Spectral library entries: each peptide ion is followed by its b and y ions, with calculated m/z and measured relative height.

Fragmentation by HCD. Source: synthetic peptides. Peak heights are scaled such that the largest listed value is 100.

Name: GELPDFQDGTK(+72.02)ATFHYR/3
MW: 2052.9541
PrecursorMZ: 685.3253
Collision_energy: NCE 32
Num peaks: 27
175.119 100 y1
187.071 85 b2
238.124 4 y3^2+
300.155 18 b3
311.658 13 y4^2+
338.182 20 y2
397.701 7 y6^2+
475.241 21 y3
497.759 4 y7^2+
512.235 2 b5
576.793 9 y9^2+
622.310 24 y4
634.307 17 y10^2+
659.304 1 b6
723.357 27 y5
771.870 13 y12^2+
790.367 1 b14^2+
794.394 17 y6
829.384 7 y13^2+
877.910 45 y14^2+
934.452 6 y15^2+
994.510 8 y7
1095.558 2 y8
1152.580 29 y9
1267.607 29 y10
1395.665 7 y11
1542.734 3 y12

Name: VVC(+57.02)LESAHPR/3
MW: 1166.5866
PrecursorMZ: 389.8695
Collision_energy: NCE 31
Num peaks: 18
175.119 32 y1
199.144 27 b2
205.119 6 y3^2+
240.638 1 y4^2+
272.172 60 y2
284.154 8 y5^2+
348.675 6 y6^2+
359.175 4 b3
405.217 16 y7^2+
409.231 23 y3
480.268 16 y4
485.232 62 y8^2+
534.766 13 y9^2+
567.300 81 y5
696.342 100 y6
759.371 1 b7
809.426 32 y7
969.457 3 y8

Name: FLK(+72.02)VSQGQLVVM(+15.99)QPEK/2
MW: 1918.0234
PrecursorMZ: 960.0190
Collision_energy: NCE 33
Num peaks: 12
147.113 16 y1
261.160 13 b2
373.208 47 y3
461.276 100 b3
560.344 8 b4
648.302 18 y5
747.371 32 y6
846.439 13 y7
959.523 9 y8
1144.603 24 y10
1359.694 39 y12
1458.762 11 y13

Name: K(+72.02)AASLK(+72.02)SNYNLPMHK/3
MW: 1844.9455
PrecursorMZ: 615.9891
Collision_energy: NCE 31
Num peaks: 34
147.113 57 y1
256.636 5 y4^2+
272.160 32 b2
284.172 42 y2
313.178 4 y5^2+
343.198 52 b3
370.200 8 y6^2+
415.212 67 y3
415.735 4 b7^2+
430.230 19 b4
451.731 8 y7^2+
472.756 6 b8^2+
512.265 100 y4
543.314 37 b5
552.269 4 y9^2+
554.288 7 b9^2+
611.309 4 b10^2+
625.349 15 y5
652.327 8 y10^2+
667.851 6 b11^2+
708.869 2 y11^2+
739.392 42 y6
743.430 12 b6
752.385 4 y12^2+
787.903 5 y13^2+
823.422 9 y14^2+
830.462 4 b7
902.455 21 y7
944.505 2 b8
1016.498 14 y8
1103.530 35 y9
1107.568 1 b9
1221.611 2 b10
1303.646 3 y10

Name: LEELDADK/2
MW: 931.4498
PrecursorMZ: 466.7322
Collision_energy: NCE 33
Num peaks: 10
147.113 33 y1
243.134 63 b2
262.140 41 y2
281.148 1 y5^2+
333.177 62 y3
372.177 10 b3
448.204 55 y4
561.288 48 y5
690.330 100 y6
819.373 78 y7

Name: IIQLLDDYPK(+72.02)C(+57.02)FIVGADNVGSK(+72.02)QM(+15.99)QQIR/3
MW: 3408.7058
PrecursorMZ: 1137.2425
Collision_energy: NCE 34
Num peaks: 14
175.119 85 y1
227.175 36 b2
288.203 31 y2
355.234 100 b3
416.262 18 y3
468.318 48 b4
544.320 22 y4
581.402 12 b5
691.356 18 y5
696.429 13 b6
819.414 19 y6
974.519 30 b8
1163.584 61 y9
1619.781 15 y14

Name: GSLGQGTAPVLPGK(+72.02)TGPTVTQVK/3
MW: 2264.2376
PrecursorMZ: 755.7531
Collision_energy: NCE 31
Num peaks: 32
145.061 7 b2
147.113 41 y1
246.181 7 y2
258.145 17 b3
315.166 16 b4
386.732 13 y7^2+
443.225 5 b5
475.287 20 y4
565.824 3 y10^2+
574.356 6 y5
594.335 1 y11^2+
601.294 7 b7
642.862 100 y12^2+
668.367 1 b14^2+
672.331 12 b8
769.384 2 b9
772.456 19 y7
797.464 7 y15^2+
829.478 43 y8
832.983 27 y16^2+
868.452 15 b10
930.525 52 y9
946.510 2 b20^2+
981.536 9 b11
1130.642 1 y10
1135.611 2 b13
1187.663 21 y11
1284.716 20 y12
1335.727 2 b14
1397.800 3 y13
1496.868 1 y14
1593.921 1 y15